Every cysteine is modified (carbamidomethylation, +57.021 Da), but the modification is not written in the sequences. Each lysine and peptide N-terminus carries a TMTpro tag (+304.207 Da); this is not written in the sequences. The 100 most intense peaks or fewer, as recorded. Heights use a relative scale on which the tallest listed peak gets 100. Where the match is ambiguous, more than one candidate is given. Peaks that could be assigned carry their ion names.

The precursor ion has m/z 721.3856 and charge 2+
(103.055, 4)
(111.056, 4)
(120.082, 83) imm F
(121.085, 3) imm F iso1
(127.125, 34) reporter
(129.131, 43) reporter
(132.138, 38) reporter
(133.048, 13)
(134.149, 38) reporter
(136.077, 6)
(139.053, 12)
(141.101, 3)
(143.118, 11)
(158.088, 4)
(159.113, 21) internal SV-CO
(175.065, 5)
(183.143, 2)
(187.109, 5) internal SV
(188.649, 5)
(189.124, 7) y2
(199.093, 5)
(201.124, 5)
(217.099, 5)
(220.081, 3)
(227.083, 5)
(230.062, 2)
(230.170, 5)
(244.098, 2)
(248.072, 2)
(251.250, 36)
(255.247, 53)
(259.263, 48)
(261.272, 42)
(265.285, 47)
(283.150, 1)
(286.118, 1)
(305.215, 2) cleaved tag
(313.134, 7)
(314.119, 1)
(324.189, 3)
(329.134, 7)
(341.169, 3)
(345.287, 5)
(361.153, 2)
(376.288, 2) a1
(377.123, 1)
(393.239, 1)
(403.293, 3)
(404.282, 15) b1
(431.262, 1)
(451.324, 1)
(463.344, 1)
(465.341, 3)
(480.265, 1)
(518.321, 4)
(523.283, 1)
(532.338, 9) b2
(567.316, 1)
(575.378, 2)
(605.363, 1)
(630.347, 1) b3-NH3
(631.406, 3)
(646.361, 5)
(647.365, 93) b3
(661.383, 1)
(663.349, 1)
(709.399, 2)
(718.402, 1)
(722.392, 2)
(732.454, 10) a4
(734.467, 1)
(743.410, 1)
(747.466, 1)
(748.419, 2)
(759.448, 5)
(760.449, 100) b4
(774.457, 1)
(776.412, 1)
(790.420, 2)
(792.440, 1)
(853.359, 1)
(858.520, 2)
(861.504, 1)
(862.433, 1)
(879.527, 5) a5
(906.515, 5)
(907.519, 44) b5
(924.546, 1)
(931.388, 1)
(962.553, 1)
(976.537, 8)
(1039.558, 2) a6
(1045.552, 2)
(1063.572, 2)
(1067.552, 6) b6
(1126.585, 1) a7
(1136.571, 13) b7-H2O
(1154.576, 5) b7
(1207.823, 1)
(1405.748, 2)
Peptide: VQDLFCSVGL, probability 99%
Modified residues: only the fixed ones | Chemical formula: C58[13C]7H105N13[15N]2O19S | Calculated monoisotopic mass: 1440.7607 Da | Backbone bonds with an ion: 8 of 9 | Protein: Structural maintenance of chromosomes protein (Smc2, A0A9J7JAN7) | Position in protein: 127-136 | Termini: one end was not made by the enzyme

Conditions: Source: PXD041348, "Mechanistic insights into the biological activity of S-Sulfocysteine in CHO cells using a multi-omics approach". Organism: Cricetulus griseus. Conditions of this sample: run type: fraction series; strain: CHO-K1 GS; material: cells; extract: tryptic peptides, high pH reversed-phase fraction; fraction: fraction 3. The digest was prepared with trypsin. Instrument: timsTOF Pro.